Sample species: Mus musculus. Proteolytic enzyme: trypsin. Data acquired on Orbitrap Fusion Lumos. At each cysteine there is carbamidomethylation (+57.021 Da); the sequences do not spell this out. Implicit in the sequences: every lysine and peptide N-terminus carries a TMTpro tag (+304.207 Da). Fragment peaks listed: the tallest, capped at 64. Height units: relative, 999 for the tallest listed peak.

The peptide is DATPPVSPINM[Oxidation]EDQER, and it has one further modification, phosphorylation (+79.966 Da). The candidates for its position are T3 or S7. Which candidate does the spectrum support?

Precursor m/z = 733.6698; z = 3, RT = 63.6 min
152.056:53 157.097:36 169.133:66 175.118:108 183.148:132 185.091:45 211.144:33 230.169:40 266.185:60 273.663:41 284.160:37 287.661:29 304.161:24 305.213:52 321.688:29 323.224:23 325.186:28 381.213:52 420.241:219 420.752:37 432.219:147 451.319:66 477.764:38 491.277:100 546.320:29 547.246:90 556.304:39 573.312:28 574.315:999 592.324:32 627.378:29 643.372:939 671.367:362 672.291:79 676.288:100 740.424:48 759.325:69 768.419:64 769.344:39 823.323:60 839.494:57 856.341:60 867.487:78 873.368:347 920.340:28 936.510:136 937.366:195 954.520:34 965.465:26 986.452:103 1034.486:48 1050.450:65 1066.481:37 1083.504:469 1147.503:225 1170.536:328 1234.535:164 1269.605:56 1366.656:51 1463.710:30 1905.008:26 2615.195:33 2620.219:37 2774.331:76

The position is T3, as in DAT[Phospho]PPVSPINM[Oxidation]EDQER. Take b3 at 672.291, b4 at 769.344 and y10 at 1234.535: this evidence fits T3 and not S7.

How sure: very strong, 99%
Assigned peaks:
mz,ion
574.315,b3-H3PO4
1083.504,y9-CH4SO
671.367,b4-H3PO4
873.368,y7-CH4SO
1170.536,y10-CH4SO
1147.503,y9
420.241,b1
937.366,y7
1234.535,y10
432.219,y3
183.148,PI-CO internal
175.118,y1
986.452,y8-CH4SO
491.277,b2
676.288,y5
547.246,y4
672.291,b3
867.487,b6-H3PO4
759.325,y6-CH4SO
1050.450,y8
768.419,b5-H3PO4
823.323,y6
1269.605,y11-CH4SO
381.213,PPVS internal
305.213,cleaved tag
1366.656,y12-CH4SO
1034.486,b7-H2O
185.091,SP internal
769.344,b4
284.160,PVS internal
157.097,SP-CO internal
954.520,b7-H3PO4
211.144,PI internal
1463.710,y13-CH4SO
920.340,y7-NH3
325.186,PIN internal
965.465,b6
304.161,y2